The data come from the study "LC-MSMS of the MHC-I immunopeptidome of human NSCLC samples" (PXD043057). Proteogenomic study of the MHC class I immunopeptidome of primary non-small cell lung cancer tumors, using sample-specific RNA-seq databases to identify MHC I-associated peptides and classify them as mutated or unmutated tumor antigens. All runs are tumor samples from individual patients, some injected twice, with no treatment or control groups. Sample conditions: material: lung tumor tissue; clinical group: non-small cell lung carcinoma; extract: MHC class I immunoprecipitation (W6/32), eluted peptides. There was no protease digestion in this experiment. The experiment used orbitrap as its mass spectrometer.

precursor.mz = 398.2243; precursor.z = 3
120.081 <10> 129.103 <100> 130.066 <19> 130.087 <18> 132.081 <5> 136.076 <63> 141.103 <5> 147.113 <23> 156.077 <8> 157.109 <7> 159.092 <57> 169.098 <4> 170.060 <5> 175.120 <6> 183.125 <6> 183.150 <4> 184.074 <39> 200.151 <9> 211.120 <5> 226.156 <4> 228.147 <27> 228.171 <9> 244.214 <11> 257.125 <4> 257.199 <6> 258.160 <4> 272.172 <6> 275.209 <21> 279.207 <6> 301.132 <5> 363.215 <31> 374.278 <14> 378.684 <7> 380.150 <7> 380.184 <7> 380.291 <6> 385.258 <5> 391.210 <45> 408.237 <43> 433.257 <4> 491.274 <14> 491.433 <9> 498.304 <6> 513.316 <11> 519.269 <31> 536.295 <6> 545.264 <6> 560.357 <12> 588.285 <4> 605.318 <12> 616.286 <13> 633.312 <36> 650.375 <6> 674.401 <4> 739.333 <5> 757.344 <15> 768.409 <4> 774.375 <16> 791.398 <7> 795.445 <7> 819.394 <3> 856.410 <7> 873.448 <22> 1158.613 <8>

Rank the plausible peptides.
RAYQNWVKK
Confidence: 99%
Could also be: n/a

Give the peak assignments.
129.103 y1-H2O, 136.076 immonium Y, 159.092 immonium W, 391.210 b3, 633.312 b5, 519.269 b4, 363.215 a3, 228.147 b2, 147.113 y1, 275.209 y2, 130.087 y1-NH3, 374.278 y3, 491.274 a4, 616.286 b5-NH3, 605.318 a5, 560.357 y4, 200.151 a2, 228.171 VK internal, 791.398 a6, 257.199 y2-H2O, 272.172 y4-NH3++, 301.132 NW internal, 211.120 b2-NH3, 674.401 y5, 819.394 b6

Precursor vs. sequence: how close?
The error is -0.2 ppm relative to the theoretical m/z of 398.2244.